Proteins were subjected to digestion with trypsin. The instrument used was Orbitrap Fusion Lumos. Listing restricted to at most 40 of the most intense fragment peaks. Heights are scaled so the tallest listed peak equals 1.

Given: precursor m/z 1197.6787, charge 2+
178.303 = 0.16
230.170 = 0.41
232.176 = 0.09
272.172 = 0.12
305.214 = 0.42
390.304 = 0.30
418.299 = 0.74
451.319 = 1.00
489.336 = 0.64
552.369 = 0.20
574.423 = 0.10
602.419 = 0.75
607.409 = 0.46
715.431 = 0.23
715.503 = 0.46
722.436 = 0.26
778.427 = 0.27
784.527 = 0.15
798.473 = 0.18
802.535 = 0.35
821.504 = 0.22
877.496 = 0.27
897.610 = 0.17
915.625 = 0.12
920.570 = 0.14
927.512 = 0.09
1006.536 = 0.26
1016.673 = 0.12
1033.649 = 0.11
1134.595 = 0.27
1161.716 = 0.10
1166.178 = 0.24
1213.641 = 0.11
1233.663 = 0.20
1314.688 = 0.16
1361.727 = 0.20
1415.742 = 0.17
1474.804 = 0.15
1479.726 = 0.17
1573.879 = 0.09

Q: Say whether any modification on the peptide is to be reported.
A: Yes. Reportable: a TMTpro tag on the N-terminus, oxidation on M14 and a TMTpro tag on K17.

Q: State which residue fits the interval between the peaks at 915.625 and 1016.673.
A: For a gap of 101.048, the match is threonine (T), with residue mass 101.048.

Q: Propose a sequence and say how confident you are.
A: (+304.21)-LALLSLTTGGTAEM(+15.99)YTK(+304.21)
Est. probability: 0.99

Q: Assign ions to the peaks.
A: 305.21: whole tag, 390.30: a1, 418.30: b1, 451.32: y1, 489.34: b2, 552.37: y2, 574.42: a3, 602.42: b3, 715.43: y3, 715.50: b4, 784.53: b5-H2O, 798.47: y4-CH4SO, 802.54: b5, 897.61: b6-H2O, 915.63: b6, 927.51: y5-CH4SO, 1016.67: b7, 1213.64: y9-CH4SO, 1314.69: y10-CH4SO, 1415.74: y11-CH4SO, 1479.73: y11